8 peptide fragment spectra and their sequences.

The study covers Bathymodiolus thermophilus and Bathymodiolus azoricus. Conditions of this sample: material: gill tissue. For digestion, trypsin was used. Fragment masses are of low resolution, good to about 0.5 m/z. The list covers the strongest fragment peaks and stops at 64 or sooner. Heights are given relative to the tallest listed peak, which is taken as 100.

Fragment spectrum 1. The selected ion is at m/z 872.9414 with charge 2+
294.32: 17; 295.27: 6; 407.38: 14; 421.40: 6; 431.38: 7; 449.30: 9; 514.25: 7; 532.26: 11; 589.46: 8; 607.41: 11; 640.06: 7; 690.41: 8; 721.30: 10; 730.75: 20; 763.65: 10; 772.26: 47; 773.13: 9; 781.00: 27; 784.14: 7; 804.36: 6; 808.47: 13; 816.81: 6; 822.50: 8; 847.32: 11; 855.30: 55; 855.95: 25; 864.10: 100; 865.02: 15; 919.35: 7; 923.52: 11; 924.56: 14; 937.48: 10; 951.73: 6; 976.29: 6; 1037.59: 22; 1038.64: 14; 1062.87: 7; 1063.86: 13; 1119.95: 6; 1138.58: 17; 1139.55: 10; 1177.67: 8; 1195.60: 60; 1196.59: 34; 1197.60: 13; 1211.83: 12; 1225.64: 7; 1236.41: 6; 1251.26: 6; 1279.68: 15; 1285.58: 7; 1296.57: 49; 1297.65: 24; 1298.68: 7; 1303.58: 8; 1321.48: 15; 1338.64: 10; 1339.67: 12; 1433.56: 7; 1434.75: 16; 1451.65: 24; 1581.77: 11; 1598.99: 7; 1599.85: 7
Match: IATYTGTNDSNSLIFK
Probability: 0.99
What each peak is: 294.32 -> y2 +FK | 407.38 -> y3 +I | 721.30 -> y6 +NSL | 808.47 -> y7 +S | 923.52 -> y8 +D | 1037.59 -> y9 +N | 1195.60 -> y11 +GT | 1296.57 -> y12 +T | 730.75 -> y13^2+ +Y | 781.00 -> y14^2+ +T | 449.30 -> b4 | 822.50 -> b8 | 937.48 -> b9 +D | 1225.64 -> b12 +SNS | 1338.64 -> b13 +L | 1451.65 -> b14 +I | 1598.99 -> b15 +F | 1177.67 -> y11-H2O | 1279.68 -> y12-NH3 | 640.06 -> y12-H2O^2+ | 431.38 -> b4-H2O | 532.26 -> b5-H2O | 690.41 -> b7-H2O | 804.36 -> b8-H2O | 919.35 -> b9-H2O | 1321.48 -> b13-NH3 | 1433.56 -> b14-H2O | 1434.75 -> b14-NH3 | 1581.77 -> b15-NH3 | 421.40 -> a4 | 607.41 -> y5 or b6 | 1138.58 -> y10 or b11 | 864.10 -> prec-H2O^2+ | 1038.64 -> y9 13C | 1196.59 -> y11 13C | 1297.65 -> y12 13C | 1599.85 -> b15 13C

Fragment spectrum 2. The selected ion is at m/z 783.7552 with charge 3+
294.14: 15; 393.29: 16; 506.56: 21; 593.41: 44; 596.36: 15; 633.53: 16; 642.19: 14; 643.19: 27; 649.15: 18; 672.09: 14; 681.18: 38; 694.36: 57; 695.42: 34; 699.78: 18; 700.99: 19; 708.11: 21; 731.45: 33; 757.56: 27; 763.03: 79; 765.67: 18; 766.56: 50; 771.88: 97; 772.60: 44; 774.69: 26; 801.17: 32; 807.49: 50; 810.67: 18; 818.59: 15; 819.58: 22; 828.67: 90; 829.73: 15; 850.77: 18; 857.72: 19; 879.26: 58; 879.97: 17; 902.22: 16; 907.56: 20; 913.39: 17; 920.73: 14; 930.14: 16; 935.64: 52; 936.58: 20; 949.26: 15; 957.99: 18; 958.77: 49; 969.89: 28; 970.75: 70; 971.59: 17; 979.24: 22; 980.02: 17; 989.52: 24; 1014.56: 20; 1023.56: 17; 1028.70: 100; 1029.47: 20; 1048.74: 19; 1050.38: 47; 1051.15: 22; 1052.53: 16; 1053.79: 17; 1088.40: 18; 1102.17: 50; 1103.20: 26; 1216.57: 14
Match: TMALGGTVSGNPGTGLQITSIVFK
Probability: 0.99
What each peak is: 294.14 -> y2 +FK | 393.29 -> y3 +V | 593.41 -> y5 +SI | 694.36 -> y6 +T | 807.49 -> y7 +I | 935.64 -> y8 +Q | 1048.74 -> y9 +L | 681.18 -> y13^2+ | 766.56 -> y15^2+ +GN | 1023.56 -> y21^2+ | 731.45 -> b8 | 818.59 -> b9 +S | 989.52 -> b11 +GN | 708.11 -> b16^2+ | 771.88 -> b17^2+ +Q | 828.67 -> b18^2+ +I | 879.26 -> b19^2+ +T | 979.24 -> b21^2+ +SI | 1028.70 -> b22^2+ +V | 1102.17 -> b23^2+ +F | 672.09 -> y13-H2O^2+ | 763.03 -> b17-H2O^2+ | 819.58 -> b18-H2O^2+ | 936.58 -> y8 13C

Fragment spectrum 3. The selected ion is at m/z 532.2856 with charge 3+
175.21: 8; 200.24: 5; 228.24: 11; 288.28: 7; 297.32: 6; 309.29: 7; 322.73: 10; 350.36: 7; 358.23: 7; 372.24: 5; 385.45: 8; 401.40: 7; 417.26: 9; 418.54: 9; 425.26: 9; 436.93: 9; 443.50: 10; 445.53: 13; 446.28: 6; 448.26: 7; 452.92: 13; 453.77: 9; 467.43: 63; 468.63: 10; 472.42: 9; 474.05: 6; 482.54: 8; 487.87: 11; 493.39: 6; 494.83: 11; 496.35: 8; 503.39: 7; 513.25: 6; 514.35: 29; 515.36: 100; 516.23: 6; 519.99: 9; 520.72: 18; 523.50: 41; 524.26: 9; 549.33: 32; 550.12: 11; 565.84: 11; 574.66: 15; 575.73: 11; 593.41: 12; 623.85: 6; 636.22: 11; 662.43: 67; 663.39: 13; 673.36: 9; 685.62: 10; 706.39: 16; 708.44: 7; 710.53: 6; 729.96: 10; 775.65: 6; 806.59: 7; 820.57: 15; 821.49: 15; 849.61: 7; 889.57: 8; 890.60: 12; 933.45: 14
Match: HNLDIINILTDDAK
Probability: 0.90
What each peak is: 448.26 -> y4 | 549.33 -> y5 +T | 662.43 -> y6 +L | 889.57 -> y8 +NI | 445.53 -> y8^2+ | 593.41 -> b5 | 297.32 -> b5^2+ | 706.39 -> b6 +I | 820.57 -> b7 +N | 933.45 -> b8 +I | 467.43 -> b8^2+ | 574.66 -> b10^2+ +LT | 200.24 -> y2-H2O | 663.39 -> y6 13C

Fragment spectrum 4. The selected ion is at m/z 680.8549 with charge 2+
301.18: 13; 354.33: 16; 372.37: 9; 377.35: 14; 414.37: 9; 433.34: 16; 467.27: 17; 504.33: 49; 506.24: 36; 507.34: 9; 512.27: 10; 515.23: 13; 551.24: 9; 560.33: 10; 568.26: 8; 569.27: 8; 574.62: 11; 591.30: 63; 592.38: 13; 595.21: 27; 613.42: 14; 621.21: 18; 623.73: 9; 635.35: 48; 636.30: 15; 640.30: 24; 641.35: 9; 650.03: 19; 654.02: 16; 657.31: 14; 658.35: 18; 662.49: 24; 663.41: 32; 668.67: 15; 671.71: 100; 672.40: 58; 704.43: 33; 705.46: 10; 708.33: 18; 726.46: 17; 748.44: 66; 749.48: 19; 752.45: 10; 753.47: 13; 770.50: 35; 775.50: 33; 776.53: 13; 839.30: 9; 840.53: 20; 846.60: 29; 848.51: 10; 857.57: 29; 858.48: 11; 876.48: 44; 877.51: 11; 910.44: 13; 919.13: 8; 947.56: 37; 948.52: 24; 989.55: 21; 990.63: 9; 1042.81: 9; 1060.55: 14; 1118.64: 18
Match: DNALTAALSANTAK
Probability: 0.99
What each peak is: 433.34 -> y4 | 504.33 -> y5 +A | 591.30 -> y6 +S | 704.43 -> y7 +L | 775.50 -> y8 +A | 846.60 -> y9 +A | 947.56 -> y10 +T | 1060.55 -> y11 +L | 301.18 -> b3 +DNA | 414.37 -> b4 +L | 515.23 -> b5 +T | 657.31 -> b7 +AA | 770.50 -> b8 +L | 857.57 -> b9 +S | 568.26 -> b6-H2O | 640.30 -> b7-NH3 | 752.45 -> b8-H2O | 753.47 -> b8-NH3 | 910.44 -> b10-H2O | 671.71 -> prec-H2O^2+ | 592.38 -> y6 13C | 641.35 -> b7-NH3 13C | 705.46 -> y7 13C | 776.53 -> y8 13C | 858.48 -> b9 13C | 948.52 -> y10 13C

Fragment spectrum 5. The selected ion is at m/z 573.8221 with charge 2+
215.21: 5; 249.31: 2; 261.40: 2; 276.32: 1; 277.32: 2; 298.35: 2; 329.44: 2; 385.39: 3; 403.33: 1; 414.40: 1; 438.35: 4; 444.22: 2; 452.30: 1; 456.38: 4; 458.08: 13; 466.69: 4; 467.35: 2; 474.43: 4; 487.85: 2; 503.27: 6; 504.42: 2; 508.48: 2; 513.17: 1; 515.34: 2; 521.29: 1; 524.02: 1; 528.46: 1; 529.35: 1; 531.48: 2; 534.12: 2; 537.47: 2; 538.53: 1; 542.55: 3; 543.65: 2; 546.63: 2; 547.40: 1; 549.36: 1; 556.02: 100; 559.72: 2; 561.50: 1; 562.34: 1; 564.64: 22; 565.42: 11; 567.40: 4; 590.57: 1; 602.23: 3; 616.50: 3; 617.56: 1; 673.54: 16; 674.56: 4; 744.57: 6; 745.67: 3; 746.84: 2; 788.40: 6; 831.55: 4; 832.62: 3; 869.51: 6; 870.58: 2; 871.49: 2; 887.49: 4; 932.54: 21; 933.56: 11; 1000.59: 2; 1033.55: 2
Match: ITTSAGINIEK
Probability: 0.99
What each peak is: 673.54 -> y6 | 744.57 -> y7 +A | 831.55 -> y8 +S | 932.54 -> y9 +T | 1033.55 -> y10 +T | 215.21 -> b2 +IT | 474.43 -> b5 +TSA | 531.48 -> b6 +G | 458.08 -> y9-H2O^2+ | 298.35 -> b3-H2O | 385.39 -> b4-H2O | 456.38 -> b5-H2O | 564.64 -> prec-H2O^2+ | 674.56 -> y6 13C | 745.67 -> y7 13C | 832.62 -> y8 13C | 933.56 -> y9 13C

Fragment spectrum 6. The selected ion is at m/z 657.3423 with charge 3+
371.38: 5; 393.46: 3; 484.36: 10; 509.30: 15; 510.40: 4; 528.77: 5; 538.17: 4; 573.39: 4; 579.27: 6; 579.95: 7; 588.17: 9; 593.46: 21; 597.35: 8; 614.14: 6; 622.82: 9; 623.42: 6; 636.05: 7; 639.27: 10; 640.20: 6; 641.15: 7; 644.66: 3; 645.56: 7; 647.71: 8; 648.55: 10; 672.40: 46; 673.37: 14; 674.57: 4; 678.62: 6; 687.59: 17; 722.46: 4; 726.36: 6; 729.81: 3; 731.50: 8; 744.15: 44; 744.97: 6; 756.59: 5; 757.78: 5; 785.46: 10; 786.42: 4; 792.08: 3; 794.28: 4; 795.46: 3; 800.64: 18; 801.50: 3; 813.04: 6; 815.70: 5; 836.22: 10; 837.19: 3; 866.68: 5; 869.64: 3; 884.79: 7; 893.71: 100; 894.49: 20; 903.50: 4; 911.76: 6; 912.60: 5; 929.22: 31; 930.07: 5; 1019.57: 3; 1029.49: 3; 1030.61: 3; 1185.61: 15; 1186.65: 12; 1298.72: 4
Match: IADALLESKDEIYYAQK
Probability: 0.99
What each peak is: 509.30 -> y4 | 672.40 -> y5 +Y | 785.46 -> y6 +I | 1029.49 -> y8 +DE | 622.82 -> y10^2+ +SK | 687.59 -> y11^2+ +E | 744.15 -> y12^2+ +L | 800.64 -> y13^2+ +L | 836.22 -> y14^2+ +A | 893.71 -> y15^2+ +D | 929.22 -> y16^2+ +A | 484.36 -> b5 | 597.35 -> b6 +L | 726.36 -> b7 +E | 528.77 -> b10^2+ +SKD | 1185.61 -> b11 +E | 593.46 -> b11^2+ | 1298.72 -> b12 +I | 731.50 -> b13^2+ +Y | 813.04 -> b14^2+ +Y | 510.40 -> y4 13C | 673.37 -> y5 13C | 786.42 -> y6 13C | 1186.65 -> b11 13C

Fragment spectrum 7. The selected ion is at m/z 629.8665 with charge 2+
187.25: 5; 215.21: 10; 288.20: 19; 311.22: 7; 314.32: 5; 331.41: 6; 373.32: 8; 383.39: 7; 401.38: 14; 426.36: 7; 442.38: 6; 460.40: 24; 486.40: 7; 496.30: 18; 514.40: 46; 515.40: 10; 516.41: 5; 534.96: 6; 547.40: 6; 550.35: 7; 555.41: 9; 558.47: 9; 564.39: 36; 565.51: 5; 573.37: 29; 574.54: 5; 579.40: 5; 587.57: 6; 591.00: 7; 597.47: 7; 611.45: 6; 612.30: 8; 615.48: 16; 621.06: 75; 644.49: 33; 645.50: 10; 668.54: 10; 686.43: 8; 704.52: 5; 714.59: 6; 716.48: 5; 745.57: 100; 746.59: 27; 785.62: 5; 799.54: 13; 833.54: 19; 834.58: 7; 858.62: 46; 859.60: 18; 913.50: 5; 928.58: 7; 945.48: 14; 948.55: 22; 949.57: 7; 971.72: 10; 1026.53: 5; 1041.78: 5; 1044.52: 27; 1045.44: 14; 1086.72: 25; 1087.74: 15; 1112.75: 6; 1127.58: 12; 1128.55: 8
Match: TADLLTAIELAK
Probability: 0.99
What each peak is: 331.41 -> y3 +LAK | 460.40 -> y4 +E | 573.37 -> y5 +I | 644.49 -> y6 +A | 745.57 -> y7 +T | 858.62 -> y8 +L | 971.72 -> y9 +L | 1086.72 -> y10 +D | 579.40 -> y11^2+ +A | 288.20 -> b3 +TAD | 401.38 -> b4 +L | 514.40 -> b5 +L | 615.48 -> b6 +T | 686.43 -> b7 +A | 799.54 -> b8 +I | 928.58 -> b9 +E | 1041.78 -> b10 +L | 1112.75 -> b11 +A | 314.32 -> y3-NH3 | 442.38 -> y4-H2O | 555.41 -> y5-H2O | 534.96 -> y10-H2O^2+ | 383.39 -> b4-H2O | 496.30 -> b5-H2O | 597.47 -> b6-H2O | 668.54 -> b7-H2O | 621.06 -> prec-H2O^2+ | 515.40 -> b5 13C | 574.54 -> y5 13C | 645.50 -> y6 13C | 746.59 -> y7 13C | 859.60 -> y8 13C | 1087.74 -> y10 13C

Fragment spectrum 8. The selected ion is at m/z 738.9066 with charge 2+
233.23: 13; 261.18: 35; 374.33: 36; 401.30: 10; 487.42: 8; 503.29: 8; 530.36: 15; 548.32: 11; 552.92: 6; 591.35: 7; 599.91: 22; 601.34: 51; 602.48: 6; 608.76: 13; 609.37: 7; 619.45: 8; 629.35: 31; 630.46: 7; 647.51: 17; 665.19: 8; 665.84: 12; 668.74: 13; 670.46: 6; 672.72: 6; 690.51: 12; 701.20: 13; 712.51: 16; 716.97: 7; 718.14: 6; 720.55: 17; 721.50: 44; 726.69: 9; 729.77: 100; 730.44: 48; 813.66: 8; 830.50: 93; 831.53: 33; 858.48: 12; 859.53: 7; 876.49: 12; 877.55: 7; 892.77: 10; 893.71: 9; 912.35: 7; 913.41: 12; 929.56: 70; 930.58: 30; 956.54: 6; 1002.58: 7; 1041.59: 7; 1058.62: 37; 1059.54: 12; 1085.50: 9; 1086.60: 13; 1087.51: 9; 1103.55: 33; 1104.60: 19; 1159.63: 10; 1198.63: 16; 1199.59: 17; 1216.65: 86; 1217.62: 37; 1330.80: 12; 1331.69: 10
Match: FLGTEVTQNIINK
Probability: 0.99
What each peak is: 374.33 -> y3 +INK | 487.42 -> y4 +I | 601.34 -> y5 +N | 830.50 -> y7 +TQ | 929.56 -> y8 +V | 1058.62 -> y9 +E | 1159.63 -> y10 +T | 1216.65 -> y11 +G | 608.76 -> y11^2+ | 665.84 -> y12^2+ +L | 548.32 -> b5 | 876.49 -> b8 +VTQ | 1103.55 -> b10 +NI | 1330.80 -> b12 +IN | 712.51 -> y6-NH3 | 1041.59 -> y9-NH3 | 599.91 -> y11-H2O^2+ | 401.30 -> b4-H2O | 629.35 -> b6-H2O | 858.48 -> b8-H2O | 1085.50 -> b10-H2O | 1086.60 -> b10-NH3 | 233.23 -> a2 | 619.45 -> a6 | 261.18 -> y2 or b2 | 1198.63 -> b11-H2O or y11-H2O | 1199.59 -> b11-NH3 or y11-NH3 | 729.77 -> prec-H2O^2+ | 602.48 -> y5 13C | 630.46 -> b6-H2O 13C | 831.53 -> y7 13C | 877.55 -> b8 13C | 930.58 -> y8 13C | 1059.54 -> y9 13C | 1087.51 -> b10-NH3 13C | 1104.60 -> b10 13C | 1217.62 -> y11 13C | 1331.69 -> b12 13C